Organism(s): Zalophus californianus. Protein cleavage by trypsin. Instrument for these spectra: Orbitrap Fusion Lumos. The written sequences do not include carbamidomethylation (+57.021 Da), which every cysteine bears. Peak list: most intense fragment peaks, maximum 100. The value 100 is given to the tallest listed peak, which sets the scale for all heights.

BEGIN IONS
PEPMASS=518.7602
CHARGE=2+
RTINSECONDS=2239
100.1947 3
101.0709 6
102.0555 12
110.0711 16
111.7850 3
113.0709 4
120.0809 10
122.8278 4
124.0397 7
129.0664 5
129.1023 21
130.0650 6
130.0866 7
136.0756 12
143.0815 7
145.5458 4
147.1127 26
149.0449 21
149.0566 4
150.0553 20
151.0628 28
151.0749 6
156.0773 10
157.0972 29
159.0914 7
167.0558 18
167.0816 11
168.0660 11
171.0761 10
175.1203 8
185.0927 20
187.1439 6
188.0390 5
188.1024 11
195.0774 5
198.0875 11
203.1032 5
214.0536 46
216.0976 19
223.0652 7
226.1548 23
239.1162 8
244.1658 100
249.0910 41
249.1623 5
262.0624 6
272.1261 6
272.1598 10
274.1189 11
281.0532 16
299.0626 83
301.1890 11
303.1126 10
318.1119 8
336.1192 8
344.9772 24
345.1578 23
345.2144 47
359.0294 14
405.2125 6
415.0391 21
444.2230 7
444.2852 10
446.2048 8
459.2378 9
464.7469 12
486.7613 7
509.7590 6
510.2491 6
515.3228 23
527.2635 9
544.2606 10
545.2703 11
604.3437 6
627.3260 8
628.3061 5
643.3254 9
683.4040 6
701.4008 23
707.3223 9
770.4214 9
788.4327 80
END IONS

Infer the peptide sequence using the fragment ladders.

With a charge of 2+, the precursor at m/z 518.7602 amounts to 1035.506 Da as a neutral molecule.

Series: y; read from: C-terminus; start: water plus a proton (19.018):
y1 147.1127: +128.0949 = K
y2 244.1658: +97.0531 = P
y3 345.2144: +101.0486 = T
y4 444.2852: +99.0708 = V
y5 515.3228: +71.0376 = A
y6 701.4008: +186.0780 = W
y7 788.4327: +87.0319 = S
Whole peptide (MH+) minus the last y ion: 248.08 = possibly M(+15.99) + T

Reading the b ions from the N-terminus, with a proton (1.007) as the start:
b2 249.0910: +248.0837 = possibly M(+15.99) + T
b3 336.1192: +87.0282 = S

Result: [248.0837 Da]SWAVTPK, incomplete where a mass is shown.

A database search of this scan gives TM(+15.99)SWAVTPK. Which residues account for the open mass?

TM(+15.99) accounts for the 248.0837 gap (calc. 248.083).
Peptide mass: 1035.506 Da (calculated).

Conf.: firm
Assigned peaks:
mz,ion
147.1127,y1
244.1658,y2
345.2144,y3
444.2852,y4
515.3228,y5
701.4008,y6
788.4327,y7
249.0910,b2
336.1192,b3
129.1023,y1-H2O
130.0866,y1-NH3
226.1548,y2-H2O
249.1623,y5-H2O^2
770.4214,y7-H2O
459.2378,y8-H2O^2
185.0927,b2-CH4SO
272.1261,b3-CH4SO
318.1119,b3-H2O
486.7613,precursor-CH4SO^2
509.7590,precursor-H2O^2
510.2491,precursor-NH3^2
272.1598,internal-AVT
345.1578,internal-SWA
444.2230,internal-SWAV
159.0914,imm W